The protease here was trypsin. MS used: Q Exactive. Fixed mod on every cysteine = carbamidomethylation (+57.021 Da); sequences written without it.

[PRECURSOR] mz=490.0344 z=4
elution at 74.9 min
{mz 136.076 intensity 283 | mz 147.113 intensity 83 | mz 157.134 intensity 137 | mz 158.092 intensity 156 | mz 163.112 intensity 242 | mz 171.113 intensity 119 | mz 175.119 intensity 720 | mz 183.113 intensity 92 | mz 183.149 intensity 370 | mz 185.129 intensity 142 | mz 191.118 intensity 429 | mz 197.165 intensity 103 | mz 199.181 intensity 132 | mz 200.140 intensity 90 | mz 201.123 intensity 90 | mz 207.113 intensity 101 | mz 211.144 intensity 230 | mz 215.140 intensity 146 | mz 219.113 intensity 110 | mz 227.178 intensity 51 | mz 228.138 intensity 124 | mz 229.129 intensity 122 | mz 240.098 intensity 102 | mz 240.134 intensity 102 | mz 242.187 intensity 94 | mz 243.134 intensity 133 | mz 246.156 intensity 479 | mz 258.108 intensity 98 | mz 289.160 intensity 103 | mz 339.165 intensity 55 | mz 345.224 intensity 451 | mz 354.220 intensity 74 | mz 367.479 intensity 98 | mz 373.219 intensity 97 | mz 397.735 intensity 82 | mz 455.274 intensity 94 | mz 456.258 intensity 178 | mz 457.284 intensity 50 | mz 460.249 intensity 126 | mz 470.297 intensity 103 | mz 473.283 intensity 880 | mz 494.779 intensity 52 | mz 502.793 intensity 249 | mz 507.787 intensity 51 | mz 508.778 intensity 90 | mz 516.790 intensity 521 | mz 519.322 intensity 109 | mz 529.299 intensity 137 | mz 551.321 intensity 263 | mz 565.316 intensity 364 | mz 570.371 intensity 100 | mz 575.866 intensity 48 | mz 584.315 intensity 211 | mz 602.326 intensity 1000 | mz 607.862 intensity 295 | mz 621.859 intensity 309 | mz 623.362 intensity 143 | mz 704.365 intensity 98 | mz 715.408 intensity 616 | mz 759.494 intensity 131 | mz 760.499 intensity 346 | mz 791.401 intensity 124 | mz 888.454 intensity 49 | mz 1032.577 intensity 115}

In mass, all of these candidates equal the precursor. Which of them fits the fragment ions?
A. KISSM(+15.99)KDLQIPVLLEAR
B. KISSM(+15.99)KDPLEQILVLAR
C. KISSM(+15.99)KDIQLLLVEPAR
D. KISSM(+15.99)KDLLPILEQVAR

D fits best.

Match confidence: 0.99
Annotated peaks: 158.092 = y1-NH3, 171.113 = internal VA, 175.119 = y1, 183.113 = internal IS-H2O, 183.149 = internal LP-CO, 201.123 = internal IS, 211.144 = internal LP, 215.140 = internal LE-CO, 229.129 = y2-NH3, 240.098 = internal EQ-H2O, 242.187 = b2, 243.134 = internal LE, 246.156 = y2, 258.108 = internal EQ, 345.224 = y3, 455.274 = y4-H2O, 456.258 = y4-NH3, 460.249 = b8 2+, 470.297 = internal KDLL, 473.283 = y4, 507.787 = b9-H2O 2+, 516.790 = b9 2+, 565.316 = b10 2+, 584.315 = y5-H2O, 602.326 = y5, 621.859 = b11 2+, 715.408 = y6, 1032.577 = b9